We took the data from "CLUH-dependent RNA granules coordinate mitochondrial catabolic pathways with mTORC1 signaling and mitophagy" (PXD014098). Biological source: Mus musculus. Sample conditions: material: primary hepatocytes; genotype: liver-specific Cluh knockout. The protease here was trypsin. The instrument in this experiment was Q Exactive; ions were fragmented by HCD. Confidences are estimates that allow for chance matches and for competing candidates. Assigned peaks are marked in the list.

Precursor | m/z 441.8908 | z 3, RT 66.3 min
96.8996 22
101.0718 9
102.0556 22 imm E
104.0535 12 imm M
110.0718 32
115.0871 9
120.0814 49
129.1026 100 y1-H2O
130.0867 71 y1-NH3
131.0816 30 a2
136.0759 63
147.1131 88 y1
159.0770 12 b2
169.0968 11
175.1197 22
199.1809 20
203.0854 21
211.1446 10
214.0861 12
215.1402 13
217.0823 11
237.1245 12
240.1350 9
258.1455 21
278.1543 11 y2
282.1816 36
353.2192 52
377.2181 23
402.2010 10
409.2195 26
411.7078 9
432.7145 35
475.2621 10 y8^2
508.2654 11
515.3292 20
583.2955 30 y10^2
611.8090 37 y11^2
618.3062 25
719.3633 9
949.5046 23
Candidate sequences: {"TGSESSIDRLMK": "good, 90%"}
Mods: none
Elemental formula: C53H94N16O21S
Precursor error: +0.4 ppm
From protein: Coatomer subunit gamma-1 (Copg1, Q9QZE5)
Location: 351-362